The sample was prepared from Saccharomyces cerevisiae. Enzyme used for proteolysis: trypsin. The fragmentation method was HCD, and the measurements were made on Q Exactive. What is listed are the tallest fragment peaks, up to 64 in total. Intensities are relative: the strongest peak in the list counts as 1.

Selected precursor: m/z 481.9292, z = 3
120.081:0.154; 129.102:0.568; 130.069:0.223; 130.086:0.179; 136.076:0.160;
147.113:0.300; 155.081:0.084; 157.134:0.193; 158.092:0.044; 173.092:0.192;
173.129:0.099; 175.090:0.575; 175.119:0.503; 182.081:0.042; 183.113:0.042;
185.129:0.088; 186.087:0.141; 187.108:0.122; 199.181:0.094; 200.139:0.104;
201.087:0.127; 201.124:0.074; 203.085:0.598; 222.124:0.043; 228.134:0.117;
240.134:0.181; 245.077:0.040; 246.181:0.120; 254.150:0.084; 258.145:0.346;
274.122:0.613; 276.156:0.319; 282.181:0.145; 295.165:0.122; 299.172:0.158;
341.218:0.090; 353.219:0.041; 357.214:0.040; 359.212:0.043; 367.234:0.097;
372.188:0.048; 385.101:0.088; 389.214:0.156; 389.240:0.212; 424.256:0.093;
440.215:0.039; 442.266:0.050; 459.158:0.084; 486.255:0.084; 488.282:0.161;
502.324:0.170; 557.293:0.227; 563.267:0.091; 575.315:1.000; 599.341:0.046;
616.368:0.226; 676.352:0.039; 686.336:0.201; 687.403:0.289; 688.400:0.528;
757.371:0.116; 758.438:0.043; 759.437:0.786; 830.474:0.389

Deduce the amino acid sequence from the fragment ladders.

The neutral mass calculated from the precursor m/z 481.9292 and charge 3+ is 1442.766 Da.

For the y series, read from the C-terminus and start from water plus a proton (19.018):
y1 147.113: +128.095 = K
y2 276.156: +129.043 = E
y3 389.240: +113.084 = L/I
y4 502.324: +113.084 = L/I
y5 616.368: +114.044 = N
y6 687.403: +71.035 = A
y7 758.438: +71.035 = A
Spacing between the final y ion and MH+: 685.34 = a gap that this step does not resolve

b series, reading in from the N-terminus, initial value a proton (1.007):
b2 201.087: +200.080 = a gap that could be A + E
b4 442.266: +241.179 = a gap that could be K + L/I
b5 557.293: +115.027 = D
b6 686.336: +129.043 = E
b7 757.371: +71.035 = A

The steps fix [200.080][241.179]DEAANLLEK, where a mass stands for residues that they leave open. Any L could be I.

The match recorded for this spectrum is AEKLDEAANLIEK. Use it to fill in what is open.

Gap 200.080 -> AE (200.080)
Gap 241.179 -> KL (241.179)
Whole peptide: calculated 1442.762 Da, measured 1442.766.

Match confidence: confident, 99%
Assignments: y(1)-H2O = 129.102; y(2)-H2O = 258.145; y(2) = 276.156; y(1) = 147.113; y(6) = 687.403; b(5) = 557.293; y(5) = 616.368; y(2)-NH3++ = 130.069; y(3) = 389.240; b(6) = 686.336; a(2) = 173.092; y(1)-NH3 = 130.086; y(4) = 502.324; int. ANL = 299.172; b(2) = 201.087; b(7) = 757.371; b(4)-H2O = 424.256; int. NLI = 341.218; int. EKLD = 486.255; b(4) = 442.266; y(5)-NH3 = 599.341; y(7) = 758.438; int. KLD = 357.214
Probable co-eluting peptide: MAALSVVDR (2+), giving y(1) = 175.119; b(2) = 203.085; b(3) = 274.122; y(3) = 389.214; y(4) = 488.282; y(5) = 575.315; y(6) = 688.400; y(7) = 759.437; y(8) = 830.474